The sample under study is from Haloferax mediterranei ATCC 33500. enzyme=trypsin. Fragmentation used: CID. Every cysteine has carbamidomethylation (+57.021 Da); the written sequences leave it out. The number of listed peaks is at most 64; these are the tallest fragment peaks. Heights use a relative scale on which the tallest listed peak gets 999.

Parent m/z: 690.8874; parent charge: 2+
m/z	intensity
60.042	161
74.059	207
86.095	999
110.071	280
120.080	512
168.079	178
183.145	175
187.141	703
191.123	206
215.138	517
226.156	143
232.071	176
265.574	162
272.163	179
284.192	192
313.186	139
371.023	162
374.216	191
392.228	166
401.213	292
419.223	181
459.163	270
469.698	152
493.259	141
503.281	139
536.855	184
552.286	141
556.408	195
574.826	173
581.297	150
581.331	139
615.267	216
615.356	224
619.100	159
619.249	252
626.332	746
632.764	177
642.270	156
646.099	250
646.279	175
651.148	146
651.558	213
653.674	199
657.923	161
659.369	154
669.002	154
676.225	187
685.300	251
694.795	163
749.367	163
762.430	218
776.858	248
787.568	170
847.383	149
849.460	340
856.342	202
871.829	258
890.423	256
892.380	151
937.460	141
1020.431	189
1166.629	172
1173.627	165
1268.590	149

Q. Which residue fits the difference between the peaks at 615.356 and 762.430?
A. For a gap of 147.074, the match is phenylalanine (F), with residue mass 147.068.

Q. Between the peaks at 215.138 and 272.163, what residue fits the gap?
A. The interval measures 57.025 and matches glycine (G), residue mass 57.021.

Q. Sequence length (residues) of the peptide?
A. Residues: 13.

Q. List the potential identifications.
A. TLGFLSFGAIAQR
P(correct): 99%
Next best: none close

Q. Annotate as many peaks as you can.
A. 374.216 y3, 615.356 y6, 762.430 y7, 849.460 y8, 1166.629 y11, 215.138 b2, 272.163 b3, 419.223 b4, 401.213 b4-H2O, 74.059 a1, 187.141 a2, 313.186 int(IAQ), 86.095 L/I immonium, 120.080 F immonium

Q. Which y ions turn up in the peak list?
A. y3, y6, y7, y8 and y11.

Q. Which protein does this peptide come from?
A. C-terminal binding protein (serA, I3R1Y6), residues 136 to 148.